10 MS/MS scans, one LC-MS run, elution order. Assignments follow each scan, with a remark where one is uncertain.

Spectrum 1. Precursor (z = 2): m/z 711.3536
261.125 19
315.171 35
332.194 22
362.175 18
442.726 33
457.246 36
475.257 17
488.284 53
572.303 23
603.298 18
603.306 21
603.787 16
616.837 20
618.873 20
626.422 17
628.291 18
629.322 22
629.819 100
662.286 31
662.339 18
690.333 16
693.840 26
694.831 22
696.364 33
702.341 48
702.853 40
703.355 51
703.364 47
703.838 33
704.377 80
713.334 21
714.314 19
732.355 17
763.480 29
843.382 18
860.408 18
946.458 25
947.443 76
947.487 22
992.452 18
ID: YPTISQEN(deam)GVQGK (confidence 0.99)
Monoisotopic mass: 1420.6834 Da
Peak identities: y3 (332.194), y5 (488.284), y6 (603.306), y7 (732.355), y8 (860.408), y9 (947.443), y12^2 (629.819), b2 (261.125), b3 (362.175), b4 (475.257), y3-NH3 (315.171), y8-NH3 (843.382), b4-H2O (457.246), prec-H2O^2 (702.341)

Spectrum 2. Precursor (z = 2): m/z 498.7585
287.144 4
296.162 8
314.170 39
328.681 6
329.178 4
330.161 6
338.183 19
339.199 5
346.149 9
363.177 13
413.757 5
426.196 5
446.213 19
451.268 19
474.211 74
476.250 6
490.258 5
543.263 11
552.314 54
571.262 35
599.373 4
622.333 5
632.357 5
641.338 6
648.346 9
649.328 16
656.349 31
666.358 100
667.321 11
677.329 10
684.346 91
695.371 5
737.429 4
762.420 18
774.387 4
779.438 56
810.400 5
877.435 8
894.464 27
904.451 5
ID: DTLQSIYR via the M+1 peak (confidence 0.90)
Monoisotopic mass: 994.5084 Da
Peak identities: y2 (338.183), y3 (451.268), y5 (666.358), y6 (779.438), y5-H2O (648.346), y5-NH3 (649.328), y6-NH3 (762.420)

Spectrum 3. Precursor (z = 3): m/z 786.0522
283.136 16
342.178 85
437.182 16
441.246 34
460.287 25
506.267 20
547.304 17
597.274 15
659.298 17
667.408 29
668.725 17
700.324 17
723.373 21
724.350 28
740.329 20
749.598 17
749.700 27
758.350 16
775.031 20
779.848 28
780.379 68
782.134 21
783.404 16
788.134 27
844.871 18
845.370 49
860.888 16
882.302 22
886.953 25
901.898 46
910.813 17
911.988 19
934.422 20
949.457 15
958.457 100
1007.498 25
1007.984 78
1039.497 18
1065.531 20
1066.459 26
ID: NNIVLLMGHGNPDENYN(deam)ANKK (confidence 0.65); else NNIVLLMGHGNPDEN(deam)YNANKK (confidence 0.15); else NNIVLLMGHGNPDENYNAN(deam)KK (confidence 0.05); else another sequence or form (confidence 0.15)
Peak identities (top candidate): y4 (460.287), y10^2 (597.274), y14^2 (779.848), y15^2 (845.370), y16^2 (901.898), y17^2 (958.457), y18^2 (1007.984), b3 (342.178), b4 (441.246), b6 (667.408), y17-H2O^2 (949.457), prec-NH3^3 (780.379)

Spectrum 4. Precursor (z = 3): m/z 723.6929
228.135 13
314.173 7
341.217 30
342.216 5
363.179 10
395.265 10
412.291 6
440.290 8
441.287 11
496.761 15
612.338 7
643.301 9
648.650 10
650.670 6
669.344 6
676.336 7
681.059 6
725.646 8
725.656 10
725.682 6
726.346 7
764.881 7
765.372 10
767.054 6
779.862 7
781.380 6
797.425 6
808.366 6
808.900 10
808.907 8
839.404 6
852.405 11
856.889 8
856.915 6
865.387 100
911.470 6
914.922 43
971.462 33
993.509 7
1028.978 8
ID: LNLVNGGGDAYN(deam)KGDYADALK (confidence 0.45); else LNLVN(deam)GGGDAYNKGDYADALK (confidence 0.10); else another sequence or form (confidence 0.45)
Peak identities (top candidate): y8 (852.405), y15^2 (779.862), y16^2 (808.366), y17^2 (865.387), y18^2 (914.922), y19^2 (971.462), b2 (228.135), b3 (341.217), b4 (440.290), b10 (911.470), y17-NH3^2 (856.889), a4 (412.291)

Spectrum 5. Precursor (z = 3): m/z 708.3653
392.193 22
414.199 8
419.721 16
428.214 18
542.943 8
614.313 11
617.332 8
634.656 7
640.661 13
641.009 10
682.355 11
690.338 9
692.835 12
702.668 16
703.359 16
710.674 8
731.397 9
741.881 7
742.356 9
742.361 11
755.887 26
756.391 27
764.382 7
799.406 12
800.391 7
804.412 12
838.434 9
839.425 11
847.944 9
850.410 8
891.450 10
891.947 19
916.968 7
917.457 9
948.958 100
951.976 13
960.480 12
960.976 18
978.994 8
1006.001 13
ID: unidentified

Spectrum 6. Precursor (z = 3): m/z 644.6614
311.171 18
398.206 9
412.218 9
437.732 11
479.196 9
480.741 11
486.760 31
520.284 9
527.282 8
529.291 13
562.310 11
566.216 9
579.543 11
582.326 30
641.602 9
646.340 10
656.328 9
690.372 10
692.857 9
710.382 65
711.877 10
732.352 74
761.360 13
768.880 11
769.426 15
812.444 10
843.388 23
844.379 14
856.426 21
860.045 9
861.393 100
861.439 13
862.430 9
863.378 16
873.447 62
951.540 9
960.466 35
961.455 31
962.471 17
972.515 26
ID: SPVNLAQYVVENDN(deam)QIK (confidence 0.45); else SPVNLAQYVVEN(deam)DNQIK (confidence 0.25); else SPVNLAQYVVENDNQ(deam)IK (confidence 0.10); else another sequence or form (confidence 0.20)
Peak identities (top candidate): y6 (732.352), y7 (861.393), y8 (960.466), y8^2 (480.741), b4 (398.206), b6 (582.326), b7 (710.382), b8 (873.447), b9 (972.515), y7-H2O (843.388), y7-NH3 (844.379), b8-NH3 (856.426), internal-PVN (311.171)

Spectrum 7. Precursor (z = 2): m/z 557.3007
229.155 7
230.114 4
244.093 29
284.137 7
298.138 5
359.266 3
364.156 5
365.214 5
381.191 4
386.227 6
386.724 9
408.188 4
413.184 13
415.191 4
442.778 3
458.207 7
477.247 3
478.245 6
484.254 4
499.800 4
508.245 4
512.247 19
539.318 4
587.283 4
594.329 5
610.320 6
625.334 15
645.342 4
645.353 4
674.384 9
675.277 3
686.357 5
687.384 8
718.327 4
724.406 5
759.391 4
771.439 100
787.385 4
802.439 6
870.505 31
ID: N(deam)QVPWEVIK (confidence 0.60); else NQ(deam)VPWEVIK (confidence 0.35)
Peak identities (top candidate): y3 (359.266), y5 (674.384), y6 (771.439), y6^2 (386.227), y7 (870.505), b2 (244.093), internal-PW (284.137), internal-PWE (413.184), internal-VPWE (512.247), internal-PWEVI (625.334)

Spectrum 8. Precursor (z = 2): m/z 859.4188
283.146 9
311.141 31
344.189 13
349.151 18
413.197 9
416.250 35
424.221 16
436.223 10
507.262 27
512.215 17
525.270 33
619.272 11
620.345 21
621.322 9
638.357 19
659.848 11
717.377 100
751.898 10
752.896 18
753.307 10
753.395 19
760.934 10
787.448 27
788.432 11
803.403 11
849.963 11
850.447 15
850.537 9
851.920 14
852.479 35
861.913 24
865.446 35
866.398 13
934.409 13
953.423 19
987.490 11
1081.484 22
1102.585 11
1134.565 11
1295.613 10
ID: SNFYAFDDIDLPATK via the M+1 peak (confidence 0.85); else another sequence or form (confidence 0.15)
Monoisotopic mass: 1715.8043 Da
Peak identities: y4 (416.250), y9 (987.490), y10 (1134.565), b3 (349.151), b4 (512.215)

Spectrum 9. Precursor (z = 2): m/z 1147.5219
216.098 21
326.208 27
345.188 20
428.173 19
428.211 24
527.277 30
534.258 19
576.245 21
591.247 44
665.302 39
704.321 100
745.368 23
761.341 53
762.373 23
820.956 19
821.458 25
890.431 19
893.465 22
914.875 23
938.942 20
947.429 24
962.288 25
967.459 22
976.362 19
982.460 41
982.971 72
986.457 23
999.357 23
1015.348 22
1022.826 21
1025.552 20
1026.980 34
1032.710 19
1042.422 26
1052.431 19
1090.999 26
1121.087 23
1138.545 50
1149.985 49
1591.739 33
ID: DGASPYIGPN(deam)GNWWINTSDTK (confidence 0.30); else DGASPYIGPNGN(deam)WWINTSDTK (confidence 0.10); else another sequence or form (confidence 0.60)
Peak identities (top candidate): y6 (665.302), y17^2 (982.460), b5 (428.173), b6 (591.247), b7 (704.321), b8 (761.341), y8-NH3 (947.429), a3 (216.098)

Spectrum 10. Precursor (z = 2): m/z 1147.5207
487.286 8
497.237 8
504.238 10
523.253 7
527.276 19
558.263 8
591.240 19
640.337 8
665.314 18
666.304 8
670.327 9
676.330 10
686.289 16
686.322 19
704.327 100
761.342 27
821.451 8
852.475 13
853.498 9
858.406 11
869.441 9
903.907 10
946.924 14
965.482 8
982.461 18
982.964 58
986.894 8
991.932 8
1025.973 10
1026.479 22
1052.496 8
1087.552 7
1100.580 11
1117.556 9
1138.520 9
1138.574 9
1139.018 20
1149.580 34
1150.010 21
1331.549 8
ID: DGASPYIGPN(deam)GNWWINTSDTK (confidence 0.45); else DGASPYIGPNGN(deam)WWINTSDTK (confidence 0.10); else another sequence or form (confidence 0.45)
Peak identities (top candidate): y6 (665.314), y17^2 (982.461), y18^2 (1025.973), b6 (591.240), b7 (704.327), b8 (761.342), b9 (858.406), y19-H2O^2 (1052.496), b7-H2O (686.322), a7 (676.330), prec-H2O^2 (1138.520), prec-NH3^2 (1139.018), y18^2+i (1026.479)

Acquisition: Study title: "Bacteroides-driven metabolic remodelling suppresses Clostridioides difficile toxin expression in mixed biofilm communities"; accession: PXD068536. The sample was prepared from Phocaeicola dorei CL02T00C15. The study asks how Bacteroides species change Clostridioides difficile toxin expression in mixed biofilms. Proteomics compares Phocaeicola (Bacteroides) dorei biofilms grown alone with biofilms co-cultured with C. difficile, three biological replicates each. Conditions of this sample: strain: CL02T00C15; medium: SAB+ broth. Digestion of the proteins employed trypsin. The data come from timsTOF Pro.